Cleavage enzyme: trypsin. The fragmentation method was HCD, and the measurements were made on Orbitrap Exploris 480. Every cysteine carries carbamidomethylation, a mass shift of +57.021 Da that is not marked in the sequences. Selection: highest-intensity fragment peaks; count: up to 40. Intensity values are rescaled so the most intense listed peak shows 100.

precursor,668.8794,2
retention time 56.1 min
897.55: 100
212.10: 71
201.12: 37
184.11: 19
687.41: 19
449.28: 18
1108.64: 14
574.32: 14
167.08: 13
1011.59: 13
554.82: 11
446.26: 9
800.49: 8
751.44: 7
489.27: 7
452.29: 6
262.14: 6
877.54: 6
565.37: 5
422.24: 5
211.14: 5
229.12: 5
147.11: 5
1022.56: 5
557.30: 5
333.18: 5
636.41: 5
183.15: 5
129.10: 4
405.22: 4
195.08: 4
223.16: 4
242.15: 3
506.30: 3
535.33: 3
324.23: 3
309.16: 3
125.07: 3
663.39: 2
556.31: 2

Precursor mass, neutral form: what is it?
Take the m/z, subtract 1.00728, multiply what remains by 2, and you get 1335.744 Da.

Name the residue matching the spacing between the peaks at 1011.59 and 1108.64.
It works out to 97.05, which fits proline (P) (residue mass 97.05).

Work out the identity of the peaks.
- 129.10: y1-18
- 147.11: y1
- 183.15: LP-28 internal
- 184.11: PN-28 internal
- 201.12: a2
- 211.14: LP internal
- 212.10: PN internal
- 229.12: b2
- 242.15: IQ internal
- 262.14: y2
- 309.16: PNP internal
- 324.23: PLI internal
- 333.18: y3
- 422.24: LPNP internal
- 446.26: y4
- 449.28: y8^2
- 452.29: PLIQ internal
- 506.30: y9^2
- 535.33: PNPLI internal
- 554.82: y10^2
- 556.31: y5-18
- 557.30: y5-17
- 565.37: PLIQL internal
- 574.32: y5
- 636.41: PLIQLA internal
- 663.39: PNPLIQ internal
- 687.41: y6
- 800.49: y7
- 897.55: y8
- 1011.59: y9
- 1108.64: y10

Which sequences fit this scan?
DLPNPLIQLADK
Assignment confidence: almost certain, 99%

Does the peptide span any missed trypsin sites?
No site was missed.